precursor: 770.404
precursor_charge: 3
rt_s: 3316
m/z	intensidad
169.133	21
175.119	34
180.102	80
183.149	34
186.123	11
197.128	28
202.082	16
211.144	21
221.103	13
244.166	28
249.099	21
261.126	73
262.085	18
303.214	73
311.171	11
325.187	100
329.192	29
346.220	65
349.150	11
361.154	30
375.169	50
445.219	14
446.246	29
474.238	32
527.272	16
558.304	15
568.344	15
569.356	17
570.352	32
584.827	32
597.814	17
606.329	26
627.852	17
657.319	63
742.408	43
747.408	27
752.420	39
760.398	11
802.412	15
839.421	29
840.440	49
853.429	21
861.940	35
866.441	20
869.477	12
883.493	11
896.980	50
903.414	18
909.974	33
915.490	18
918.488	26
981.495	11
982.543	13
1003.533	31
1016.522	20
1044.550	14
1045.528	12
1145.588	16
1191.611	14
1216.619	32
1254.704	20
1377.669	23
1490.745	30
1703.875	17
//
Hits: unassigned
Observed mass: 2308.190 Da

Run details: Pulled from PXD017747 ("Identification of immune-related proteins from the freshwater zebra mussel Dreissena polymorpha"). Species of origin: Dreissena polymorpha. Digested with trypsin. Instrument of acquisition: Q Exactive HF.